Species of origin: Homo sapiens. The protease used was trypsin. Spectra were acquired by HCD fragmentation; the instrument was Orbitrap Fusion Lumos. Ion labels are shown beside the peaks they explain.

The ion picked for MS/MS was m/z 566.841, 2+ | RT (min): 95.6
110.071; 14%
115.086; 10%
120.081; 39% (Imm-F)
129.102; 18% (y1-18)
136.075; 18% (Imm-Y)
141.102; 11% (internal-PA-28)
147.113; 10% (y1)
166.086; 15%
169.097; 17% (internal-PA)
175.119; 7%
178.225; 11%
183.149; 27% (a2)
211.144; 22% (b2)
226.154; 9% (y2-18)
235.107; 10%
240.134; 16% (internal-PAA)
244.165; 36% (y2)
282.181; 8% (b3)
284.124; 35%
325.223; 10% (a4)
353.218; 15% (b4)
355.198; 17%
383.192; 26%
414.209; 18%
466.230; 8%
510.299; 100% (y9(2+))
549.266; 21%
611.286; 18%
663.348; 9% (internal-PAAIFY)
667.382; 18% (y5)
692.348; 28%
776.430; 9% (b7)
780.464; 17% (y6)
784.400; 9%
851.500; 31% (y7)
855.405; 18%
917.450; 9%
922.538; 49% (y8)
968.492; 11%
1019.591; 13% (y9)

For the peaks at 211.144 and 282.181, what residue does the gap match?
Between the peaks lies a gap of 71.037, matching alanine (A), for which the residue mass is 71.037.

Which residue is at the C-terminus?
Lysine, i.e. K.

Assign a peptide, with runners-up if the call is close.
1) LPAAIFYLPK (99%)

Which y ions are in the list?
y1, y2, y5, y6, y7, y8 and y9.